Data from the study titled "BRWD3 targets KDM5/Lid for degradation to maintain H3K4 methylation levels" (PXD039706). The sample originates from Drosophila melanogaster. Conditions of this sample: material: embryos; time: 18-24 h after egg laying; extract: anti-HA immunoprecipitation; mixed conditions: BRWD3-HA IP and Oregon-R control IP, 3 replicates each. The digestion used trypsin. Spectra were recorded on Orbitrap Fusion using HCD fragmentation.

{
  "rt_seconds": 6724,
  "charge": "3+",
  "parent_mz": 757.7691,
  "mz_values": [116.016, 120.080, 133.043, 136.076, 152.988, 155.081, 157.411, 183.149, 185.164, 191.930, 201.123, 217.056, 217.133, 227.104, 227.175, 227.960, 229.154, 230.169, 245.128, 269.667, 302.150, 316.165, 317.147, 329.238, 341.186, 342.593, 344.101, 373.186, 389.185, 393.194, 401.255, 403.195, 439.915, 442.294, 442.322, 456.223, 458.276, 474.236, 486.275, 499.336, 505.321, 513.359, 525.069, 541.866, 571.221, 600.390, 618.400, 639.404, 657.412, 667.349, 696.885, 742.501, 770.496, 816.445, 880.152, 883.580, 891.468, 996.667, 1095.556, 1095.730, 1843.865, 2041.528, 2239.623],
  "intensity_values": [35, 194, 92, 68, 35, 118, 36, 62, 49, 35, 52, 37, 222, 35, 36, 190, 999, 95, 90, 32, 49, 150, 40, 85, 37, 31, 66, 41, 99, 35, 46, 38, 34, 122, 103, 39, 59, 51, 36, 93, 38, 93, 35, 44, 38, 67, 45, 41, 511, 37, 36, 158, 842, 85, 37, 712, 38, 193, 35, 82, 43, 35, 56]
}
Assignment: [TMT6plex]-VLASGLLLVTGPFALNSC[Carbamidomethyl]PL (prob. 0.99)
Elemental formula: C102[13C]4H176N23[15N]O28S | Theoretical neutral mass: 2270.2911 Da | From protein: Large ribosomal subunit protein eL6 (RpL6, Q9V9W3) | Residues: 137-156 | Measured neutral mass: 2270.285 Da | Cleavage: one end was not made by the enzyme | Order not shown by the fragments: T10-S17, P19-L20
Explained peaks:
ion	m/z
y2+	229.154
b6+	770.496
b7+	883.580
b5+	657.412
int. PF-CO	217.133
immonium F	120.080
b8+	996.667
a6+	742.501
int. PFA	316.165
int. GP	155.081
b2+	442.322
y3+	389.185
whole tag	230.169
b3+	513.359
immonium C(cam)	133.043
int. PF	245.128
b1+	329.238
b9+	1095.730
b4+	600.390
int. VT	201.123
int. GPF	302.150
int. GPFA	373.186
b5-H2O+	639.404
int. TGPF	403.195
int. LL	227.175